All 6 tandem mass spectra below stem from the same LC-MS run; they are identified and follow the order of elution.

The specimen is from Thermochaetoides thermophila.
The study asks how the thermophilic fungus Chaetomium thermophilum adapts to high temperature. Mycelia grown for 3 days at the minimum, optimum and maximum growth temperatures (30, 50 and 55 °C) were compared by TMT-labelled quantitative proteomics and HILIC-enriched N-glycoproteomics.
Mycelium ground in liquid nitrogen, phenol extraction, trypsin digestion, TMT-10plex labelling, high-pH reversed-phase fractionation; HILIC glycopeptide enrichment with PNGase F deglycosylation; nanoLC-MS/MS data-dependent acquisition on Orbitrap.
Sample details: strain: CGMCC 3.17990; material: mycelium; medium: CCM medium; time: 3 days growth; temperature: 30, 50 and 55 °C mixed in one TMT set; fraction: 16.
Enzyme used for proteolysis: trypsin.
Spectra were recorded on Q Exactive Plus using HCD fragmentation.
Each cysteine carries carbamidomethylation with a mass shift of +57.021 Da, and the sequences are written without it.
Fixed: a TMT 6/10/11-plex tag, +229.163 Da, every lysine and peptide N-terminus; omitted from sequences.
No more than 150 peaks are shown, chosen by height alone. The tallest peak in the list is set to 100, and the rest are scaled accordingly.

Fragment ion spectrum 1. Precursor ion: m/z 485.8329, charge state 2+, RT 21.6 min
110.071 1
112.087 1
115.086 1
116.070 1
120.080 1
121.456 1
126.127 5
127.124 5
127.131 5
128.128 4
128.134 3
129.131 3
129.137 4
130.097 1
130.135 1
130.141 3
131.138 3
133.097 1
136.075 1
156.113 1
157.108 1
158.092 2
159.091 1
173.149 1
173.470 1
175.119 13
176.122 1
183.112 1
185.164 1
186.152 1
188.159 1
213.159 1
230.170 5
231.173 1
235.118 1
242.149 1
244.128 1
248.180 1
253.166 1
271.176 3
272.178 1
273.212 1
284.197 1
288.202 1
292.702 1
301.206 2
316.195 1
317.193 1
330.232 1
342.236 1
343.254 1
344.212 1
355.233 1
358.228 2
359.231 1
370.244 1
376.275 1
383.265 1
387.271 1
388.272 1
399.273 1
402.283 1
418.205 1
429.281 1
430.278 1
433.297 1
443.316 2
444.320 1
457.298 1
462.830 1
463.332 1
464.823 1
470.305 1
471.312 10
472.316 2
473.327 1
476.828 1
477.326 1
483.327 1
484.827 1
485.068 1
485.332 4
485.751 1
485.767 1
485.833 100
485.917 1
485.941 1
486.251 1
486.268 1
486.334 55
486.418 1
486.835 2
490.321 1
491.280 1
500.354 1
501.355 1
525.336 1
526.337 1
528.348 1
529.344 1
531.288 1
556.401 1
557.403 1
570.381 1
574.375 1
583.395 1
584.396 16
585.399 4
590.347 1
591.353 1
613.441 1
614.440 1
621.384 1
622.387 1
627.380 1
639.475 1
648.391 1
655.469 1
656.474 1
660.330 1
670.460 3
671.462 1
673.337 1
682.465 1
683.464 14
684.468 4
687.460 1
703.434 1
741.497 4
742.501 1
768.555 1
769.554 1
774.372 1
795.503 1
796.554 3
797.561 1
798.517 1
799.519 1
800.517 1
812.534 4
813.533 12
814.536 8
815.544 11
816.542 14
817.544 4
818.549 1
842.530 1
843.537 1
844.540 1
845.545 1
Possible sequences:
#1 AGIIVLR (confidence 0.99)
Error: -2.6 ppm
Cleavages seen: 6 of 6
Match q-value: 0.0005
Source protein: G-patch domain-containing protein (CTHT_0041140, G0SA63)
Taxon: Chaetomium thermophilum
Interpreted peaks:
mz,ion
175.119,y1
288.202,y2
387.271,y3
500.354,y4
613.441,y5
670.460,y6
301.206,b1
358.228,b2
471.312,b3
584.396,b4
683.464,b5
796.554,b6
157.108,y1-H2O
158.092,y1-NH3
271.176,y2-NH3
370.244,y3-NH3
483.327,y4-NH3
273.212,a1
330.232,a2
443.316,a3
556.401,a4
655.469,a5
768.555,a6
476.828,p-H2O²⁺
485.833,p²⁺
185.164,internal IV-CO
213.159,internal IV
284.197,internal GII
383.265,internal GIIV
112.087,imm. R-NH3
230.170,whole tag
126.127,reporter
127.124,reporter
127.131,reporter
128.128,reporter
128.134,reporter
129.131,reporter
129.137,reporter
130.135,reporter
130.141,reporter
131.138,reporter
176.122,y1+i
231.173,whole tag+i
272.178,y2-NH3+i
359.231,b2+i
388.272,y3+i
444.320,a3+i
472.316,b3+i
477.326,p-H2O²⁺+i
501.355,y4+i
557.403,a4+i
585.399,b4+i
614.440,y5+i
656.474,a5+i
671.462,y6+i
684.468,b5+i
769.554,a6+i
797.561,b6+i

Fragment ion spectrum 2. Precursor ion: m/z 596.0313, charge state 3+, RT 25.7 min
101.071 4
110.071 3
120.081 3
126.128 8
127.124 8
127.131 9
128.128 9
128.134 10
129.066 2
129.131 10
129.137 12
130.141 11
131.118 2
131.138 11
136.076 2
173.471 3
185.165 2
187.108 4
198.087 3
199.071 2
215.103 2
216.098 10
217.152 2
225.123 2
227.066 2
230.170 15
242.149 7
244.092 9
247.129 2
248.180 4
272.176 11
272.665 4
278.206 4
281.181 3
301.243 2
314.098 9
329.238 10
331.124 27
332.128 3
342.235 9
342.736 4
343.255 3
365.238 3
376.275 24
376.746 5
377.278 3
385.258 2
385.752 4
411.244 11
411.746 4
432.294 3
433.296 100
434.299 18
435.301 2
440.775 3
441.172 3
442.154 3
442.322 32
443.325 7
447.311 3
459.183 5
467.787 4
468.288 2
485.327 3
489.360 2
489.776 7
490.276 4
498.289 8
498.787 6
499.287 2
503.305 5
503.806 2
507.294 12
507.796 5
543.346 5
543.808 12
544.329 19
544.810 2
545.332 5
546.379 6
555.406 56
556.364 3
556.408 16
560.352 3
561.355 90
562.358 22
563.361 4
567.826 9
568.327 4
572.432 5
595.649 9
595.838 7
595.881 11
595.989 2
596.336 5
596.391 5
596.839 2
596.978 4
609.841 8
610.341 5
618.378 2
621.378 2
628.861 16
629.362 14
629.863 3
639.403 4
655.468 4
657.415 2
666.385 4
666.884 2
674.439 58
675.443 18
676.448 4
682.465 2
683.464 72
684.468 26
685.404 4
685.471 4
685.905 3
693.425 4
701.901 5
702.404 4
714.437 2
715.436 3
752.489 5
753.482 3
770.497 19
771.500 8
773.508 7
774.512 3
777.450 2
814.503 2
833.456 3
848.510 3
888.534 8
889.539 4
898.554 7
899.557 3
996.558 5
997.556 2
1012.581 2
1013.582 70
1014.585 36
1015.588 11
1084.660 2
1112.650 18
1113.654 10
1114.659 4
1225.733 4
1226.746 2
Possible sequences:
#1 VLLQSQDVLQGK (confidence 0.99)
Error: -2.5 ppm
Cleavages seen: 11 of 11
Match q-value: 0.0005
Source protein: Peptide hydrolase (CTHT_0036100, G0S799)
Taxon: Chaetomium thermophilum
Interpreted peaks:
mz,ion
376.275,y1
433.296,y2
217.152,y2²⁺
561.355,y3
281.181,y3²⁺
674.439,y4
773.508,y5
888.534,y6
329.238,b1
442.322,b2
555.406,b3
683.464,b4
770.497,b5
898.554,b6
1013.582,b7
1112.650,b8
1225.733,b9
543.346,y3-H2O
544.329,y3-NH3
272.665,y3-NH3²⁺
657.415,y4-NH3
543.808,y8-NH3²⁺
752.489,b5-H2O
996.558,b7-NH3
301.243,a1
655.468,a4
1084.660,a8
187.108,internal DV-CO
198.087,internal QS-H2O
215.103,internal DV
216.098,internal QS
242.149,internal LQ
244.092,internal QD
331.124,internal SQD
459.183,internal QSQD
101.071,imm. Q
230.170,whole tag
126.128,reporter
127.124,reporter
127.131,reporter
128.128,reporter
128.134,reporter
129.131,reporter
129.137,reporter
130.141,reporter
131.138,reporter
332.128,internal SQD+i
377.278,y1+i
434.299,y2+i
435.301,y2+2i
443.325,b2+i
545.332,y3-NH3+i
556.408,b3+i
562.358,y3+i
563.361,y3+2i
675.443,y4+i
676.448,y4+2i
684.468,b4+i
685.471,b4+2i
771.500,b5+i
774.512,y5+i
889.539,y6+i
899.557,b6+i
997.556,b7-NH3+i
1014.585,b7+i
1015.588,b7+2i
1113.654,b8+i
1114.659,b8+2i
1226.746,b9+i

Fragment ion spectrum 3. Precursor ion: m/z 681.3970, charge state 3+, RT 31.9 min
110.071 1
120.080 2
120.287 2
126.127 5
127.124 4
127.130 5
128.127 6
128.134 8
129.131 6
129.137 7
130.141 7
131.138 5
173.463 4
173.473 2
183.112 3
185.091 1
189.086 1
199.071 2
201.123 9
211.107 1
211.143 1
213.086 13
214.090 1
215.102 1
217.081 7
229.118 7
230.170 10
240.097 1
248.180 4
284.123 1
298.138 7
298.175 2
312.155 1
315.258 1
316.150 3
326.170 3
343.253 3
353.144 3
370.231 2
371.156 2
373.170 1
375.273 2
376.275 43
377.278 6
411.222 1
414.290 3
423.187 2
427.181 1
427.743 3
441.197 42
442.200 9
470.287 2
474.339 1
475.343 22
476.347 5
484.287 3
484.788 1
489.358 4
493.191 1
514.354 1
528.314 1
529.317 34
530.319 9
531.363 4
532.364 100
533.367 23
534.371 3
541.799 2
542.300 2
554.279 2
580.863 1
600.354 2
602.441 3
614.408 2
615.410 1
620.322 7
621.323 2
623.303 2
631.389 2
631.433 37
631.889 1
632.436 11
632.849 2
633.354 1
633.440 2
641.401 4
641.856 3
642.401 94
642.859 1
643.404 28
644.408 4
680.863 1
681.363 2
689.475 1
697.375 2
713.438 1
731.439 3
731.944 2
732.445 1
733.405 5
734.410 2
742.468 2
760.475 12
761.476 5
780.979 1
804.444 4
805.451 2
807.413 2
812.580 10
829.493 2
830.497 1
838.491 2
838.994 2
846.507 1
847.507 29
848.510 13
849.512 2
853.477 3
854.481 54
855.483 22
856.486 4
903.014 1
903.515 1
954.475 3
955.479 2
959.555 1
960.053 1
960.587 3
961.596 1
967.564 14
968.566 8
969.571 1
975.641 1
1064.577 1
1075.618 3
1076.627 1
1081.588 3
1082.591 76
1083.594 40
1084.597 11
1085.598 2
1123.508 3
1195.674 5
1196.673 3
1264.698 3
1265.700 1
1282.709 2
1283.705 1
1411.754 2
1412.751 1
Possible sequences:
#1 IADIPDIDISEVGVK (confidence 0.99)
Error: -1.0 ppm
Cleavages seen: 13 of 14
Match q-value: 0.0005
Source protein: Phosphoglucomutase (CTHT_0010310, G0S0K2)
Taxon: Chaetomium thermophilum
Interpreted peaks:
mz,ion
376.275,y1
475.343,y2
532.364,y3
631.433,y4
760.475,y5
847.507,y6
960.587,y7
1075.618,y8
343.253,b1
414.290,b2
529.317,b3
642.401,b4
854.481,b6
967.564,b7
1082.591,b8
1195.674,b9
1282.709,b10
1411.754,b11
514.354,y3-H2O
614.408,y4-NH3
742.468,y5-H2O
829.493,y6-H2O
1064.577,b8-H2O
1264.698,b10-H2O
315.258,a1
183.112,internal IS-H2O
185.091,internal PD-CO
189.086,internal SE-CO
199.071,internal SE-H2O
201.123,internal IS
211.143,internal IP
213.086,internal PD
217.081,internal SE
229.118,internal DI
298.138,internal DIS-H2O
316.150,internal DIS
326.170,internal DIP
373.170,internal SEVG
441.197,internal DIPD
554.279,internal PDIDI
230.170,whole tag
126.127,reporter
127.124,reporter
127.130,reporter
128.127,reporter
128.134,reporter
129.131,reporter
129.137,reporter
130.141,reporter
131.138,reporter
214.090,internal PD+i
377.278,y1+i
442.200,internal DIPD+i
476.347,y2+i
530.319,b3+i
533.367,y3+i
534.371,y3+2i
615.410,y4-NH3+i
632.436,y4+i
633.440,y4+2i
643.404,b4+i
644.408,b4+2i
761.476,y5+i
830.497,y6-H2O+i
848.510,y6+i
849.512,y6+2i
855.483,b6+i
856.486,b6+2i
961.596,y7+i
968.566,b7+i
969.571,b7+2i
1076.627,y8+i
1083.594,b8+i
1084.597,b8+2i
1085.598,b8+3i
1196.673,b9+i
1265.700,b10-H2O+i
1283.705,b10+i
1412.751,b11+i

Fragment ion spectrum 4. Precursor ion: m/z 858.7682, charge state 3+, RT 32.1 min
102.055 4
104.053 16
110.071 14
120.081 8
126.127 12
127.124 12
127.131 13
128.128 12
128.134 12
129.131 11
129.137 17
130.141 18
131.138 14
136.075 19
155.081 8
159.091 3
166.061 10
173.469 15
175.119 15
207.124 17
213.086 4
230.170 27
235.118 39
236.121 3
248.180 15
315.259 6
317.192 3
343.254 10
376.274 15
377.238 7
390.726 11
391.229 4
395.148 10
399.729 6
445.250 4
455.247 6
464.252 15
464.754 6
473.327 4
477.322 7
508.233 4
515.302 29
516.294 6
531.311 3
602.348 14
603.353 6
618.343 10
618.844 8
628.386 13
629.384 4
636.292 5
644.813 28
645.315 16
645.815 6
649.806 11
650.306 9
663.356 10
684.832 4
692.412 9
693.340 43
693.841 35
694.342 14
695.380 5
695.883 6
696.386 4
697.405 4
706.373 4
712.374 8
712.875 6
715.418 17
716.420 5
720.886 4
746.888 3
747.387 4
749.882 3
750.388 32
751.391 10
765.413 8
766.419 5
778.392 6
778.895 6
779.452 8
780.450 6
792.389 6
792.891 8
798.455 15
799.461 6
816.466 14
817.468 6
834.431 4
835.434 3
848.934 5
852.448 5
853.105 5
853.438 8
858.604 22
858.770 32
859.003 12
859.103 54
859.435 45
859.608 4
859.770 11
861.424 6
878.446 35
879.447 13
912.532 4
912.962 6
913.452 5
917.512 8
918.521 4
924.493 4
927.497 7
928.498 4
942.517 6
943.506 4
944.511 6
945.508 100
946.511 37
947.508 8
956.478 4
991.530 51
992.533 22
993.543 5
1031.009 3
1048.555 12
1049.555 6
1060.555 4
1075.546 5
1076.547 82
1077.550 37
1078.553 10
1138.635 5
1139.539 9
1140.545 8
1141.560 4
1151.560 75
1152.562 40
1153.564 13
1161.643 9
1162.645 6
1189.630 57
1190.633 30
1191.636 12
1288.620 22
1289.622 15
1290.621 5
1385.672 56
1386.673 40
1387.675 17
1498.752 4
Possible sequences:
#1 IGDLSTEMLPHCLQSFAQAAR (confidence 0.99)
Error: -4.1 ppm
Cleavages seen: 17 of 20
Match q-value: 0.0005
Source protein: Imidazoleglycerol-phosphate dehydratase (CTHT_0066510, G0SGJ1)
Taxon: Chaetomium thermophilum
Interpreted peaks:
mz,ion
175.119,y1
317.192,y3
445.250,y4
663.356,y6
750.388,y7
878.446,y8
991.530,y9
1151.560,y10
1288.620,y11
644.813,y11²⁺
1385.672,y12
693.340,y12²⁺
1498.752,y13
749.882,y13²⁺
343.254,b1
515.302,b3
628.386,b4
715.418,b5
816.466,b6
945.508,b7
1076.547,b8
1189.630,b9
712.374,b11²⁺
792.389,b12²⁺
848.934,b13²⁺
912.962,b14²⁺
956.478,b15²⁺
861.424,y8-NH3
684.832,y12-NH3²⁺
697.405,b5-H2O
798.455,b6-H2O
927.497,b7-H2O
315.259,a1
917.512,a7
1048.555,a8
1161.643,a9
858.770,p³⁺
207.124,internal PH-CO
235.118,internal PH
395.148,internal PHC
508.233,internal LPHC
636.292,internal PHCLQ
102.055,imm. E
104.053,imm. M
110.071,imm. H
120.081,imm. F
230.170,whole tag
126.127,reporter
127.124,reporter
127.131,reporter
128.128,reporter
128.134,reporter
129.131,reporter
129.137,reporter
130.141,reporter
131.138,reporter
236.121,internal PH+i
629.384,b4+i
645.315,y11²⁺+i
645.815,y11²⁺+2i
693.841,y12²⁺+i
694.342,y12²⁺+2i
712.875,b11²⁺+i
716.420,b5+i
751.391,y7+i
792.891,b12²⁺+i
799.461,b6-H2O+i
817.468,b6+i
859.103,p³⁺+i
859.435,p³⁺+2i
859.770,p³⁺+3i
879.447,y8+i
918.521,a7+i
928.498,b7-H2O+i
946.511,b7+i
947.508,b7+2i
992.533,y9+i
993.543,y9+2i
1049.555,a8+i
1077.550,b8+i
1078.553,b8+2i
1152.562,y10+i
1153.564,y10+2i
1162.645,a9+i
1190.633,b9+i
1191.636,b9+2i
1289.622,y11+i
1290.621,y11+2i
1386.673,y12+i
1387.675,y12+2i

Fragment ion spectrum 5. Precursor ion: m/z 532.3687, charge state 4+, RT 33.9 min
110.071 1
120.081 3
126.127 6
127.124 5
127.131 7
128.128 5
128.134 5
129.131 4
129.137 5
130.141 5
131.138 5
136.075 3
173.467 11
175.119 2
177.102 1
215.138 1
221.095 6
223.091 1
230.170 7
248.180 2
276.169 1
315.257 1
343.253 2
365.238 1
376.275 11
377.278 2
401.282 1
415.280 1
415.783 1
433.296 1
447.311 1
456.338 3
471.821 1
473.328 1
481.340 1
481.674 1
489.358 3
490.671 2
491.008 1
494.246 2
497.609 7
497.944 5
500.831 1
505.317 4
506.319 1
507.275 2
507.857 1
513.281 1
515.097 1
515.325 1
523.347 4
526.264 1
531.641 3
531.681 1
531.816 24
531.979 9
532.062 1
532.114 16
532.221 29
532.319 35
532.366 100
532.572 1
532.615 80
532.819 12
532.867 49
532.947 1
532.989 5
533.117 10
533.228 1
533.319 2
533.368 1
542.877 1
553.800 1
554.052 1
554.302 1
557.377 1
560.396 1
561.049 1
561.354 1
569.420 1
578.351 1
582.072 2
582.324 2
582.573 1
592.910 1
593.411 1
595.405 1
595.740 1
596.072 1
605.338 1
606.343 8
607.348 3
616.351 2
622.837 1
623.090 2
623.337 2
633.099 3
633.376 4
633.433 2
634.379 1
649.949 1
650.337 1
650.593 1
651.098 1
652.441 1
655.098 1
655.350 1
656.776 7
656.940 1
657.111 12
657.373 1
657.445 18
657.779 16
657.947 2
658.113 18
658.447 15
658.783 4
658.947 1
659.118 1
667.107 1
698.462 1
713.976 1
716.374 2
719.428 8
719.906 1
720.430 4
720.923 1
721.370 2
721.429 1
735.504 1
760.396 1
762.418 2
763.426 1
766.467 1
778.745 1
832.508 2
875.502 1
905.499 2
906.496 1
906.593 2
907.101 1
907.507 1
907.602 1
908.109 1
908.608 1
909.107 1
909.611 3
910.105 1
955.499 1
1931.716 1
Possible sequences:
#1 LKELGIKPLAK (confidence 0.90)
Error: +3.9 ppm
Cleavages seen: 9 of 10
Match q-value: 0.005
Source protein: acetyl-CoA C-acetyltransferase (CTHT_0054890, G0SBV1)
Taxon: Chaetomium thermophilum
Interpreted peaks:
mz,ion
376.275,y1
447.311,y2
560.396,y3
657.445,y4
507.857,y5²⁺
592.910,y7²⁺
713.976,y9²⁺
595.405,y10³⁺
343.253,b1
415.280,b3²⁺
471.821,b4²⁺
735.504,b7²⁺
490.671,b7³⁺
315.257,a1
532.366,p⁴⁺
230.170,whole tag
126.127,reporter
127.124,reporter
127.131,reporter
128.128,reporter
128.134,reporter
129.131,reporter
129.137,reporter
130.141,reporter
131.138,reporter
377.278,y1+i
415.783,b3²⁺+i
491.008,b7³⁺+i
532.615,p⁴⁺+i
532.867,p⁴⁺+2i
533.117,p⁴⁺+3i
593.411,y7²⁺+i
595.740,y10³⁺+i
596.072,y10³⁺+2i

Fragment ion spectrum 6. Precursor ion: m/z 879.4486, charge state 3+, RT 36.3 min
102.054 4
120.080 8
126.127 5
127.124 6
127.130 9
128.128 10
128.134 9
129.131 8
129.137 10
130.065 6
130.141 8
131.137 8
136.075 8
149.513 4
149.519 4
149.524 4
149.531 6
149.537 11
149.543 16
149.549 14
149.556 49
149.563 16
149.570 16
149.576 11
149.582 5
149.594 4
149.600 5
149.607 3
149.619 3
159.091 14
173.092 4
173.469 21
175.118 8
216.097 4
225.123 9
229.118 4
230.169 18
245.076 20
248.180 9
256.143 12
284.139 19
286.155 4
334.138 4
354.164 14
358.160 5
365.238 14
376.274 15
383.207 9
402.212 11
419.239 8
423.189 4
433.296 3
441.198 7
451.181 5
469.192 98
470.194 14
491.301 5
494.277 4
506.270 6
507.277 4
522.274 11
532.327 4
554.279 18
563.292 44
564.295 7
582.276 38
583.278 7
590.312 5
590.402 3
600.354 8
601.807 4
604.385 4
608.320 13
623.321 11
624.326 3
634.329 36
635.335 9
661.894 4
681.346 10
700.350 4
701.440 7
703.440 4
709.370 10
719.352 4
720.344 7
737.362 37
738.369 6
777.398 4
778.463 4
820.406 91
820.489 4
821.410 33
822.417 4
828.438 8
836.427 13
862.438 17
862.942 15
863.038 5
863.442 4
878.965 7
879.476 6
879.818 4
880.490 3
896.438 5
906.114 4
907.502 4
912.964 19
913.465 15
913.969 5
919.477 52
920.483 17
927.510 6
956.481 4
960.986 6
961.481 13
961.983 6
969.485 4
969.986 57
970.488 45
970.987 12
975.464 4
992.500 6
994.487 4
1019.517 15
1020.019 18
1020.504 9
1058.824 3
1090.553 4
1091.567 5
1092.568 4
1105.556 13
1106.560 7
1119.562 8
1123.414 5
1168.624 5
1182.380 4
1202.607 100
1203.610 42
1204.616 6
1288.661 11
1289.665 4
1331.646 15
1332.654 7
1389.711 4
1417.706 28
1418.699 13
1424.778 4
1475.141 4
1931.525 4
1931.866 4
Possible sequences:
#1 QLEDLVNTYEPWVWAGSPFR (confidence 0.99)
Error: -1.3 ppm
Cleavages seen: 12 of 19
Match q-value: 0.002
Source protein: Carboxylic ester hydrolase (CTHT_0020750, G0S3E7)
Taxon: Chaetomium thermophilum
Interpreted peaks:
mz,ion
175.118,y1
419.239,y3
506.270,y4
563.292,y5
634.329,y6
820.406,y7
919.477,y8
1105.556,y9
1202.607,y10
601.807,y10²⁺
1331.646,y11
961.481,y16²⁺
600.354,b3
402.212,y3-NH3
1288.661,b9-NH3
1417.706,b10-NH3
216.097,internal AGS
358.160,internal LED
383.207,internal PWV
102.054,imm. E
120.080,imm. F
136.075,imm. Y
159.091,imm. W
230.169,whole tag
126.127,reporter
127.124,reporter
127.130,reporter
128.128,reporter
128.134,reporter
129.131,reporter
129.137,reporter
130.141,reporter
131.137,reporter
507.277,y4+i
564.295,y5+i
635.335,y6+i
821.410,y7+i
822.417,y7+2i
920.483,y8+i
961.983,y16²⁺+i
1106.560,y9+i
1203.610,y10+i
1204.616,y10+2i
1289.665,b9-NH3+i
1332.654,y11+i
1418.699,b10-NH3+i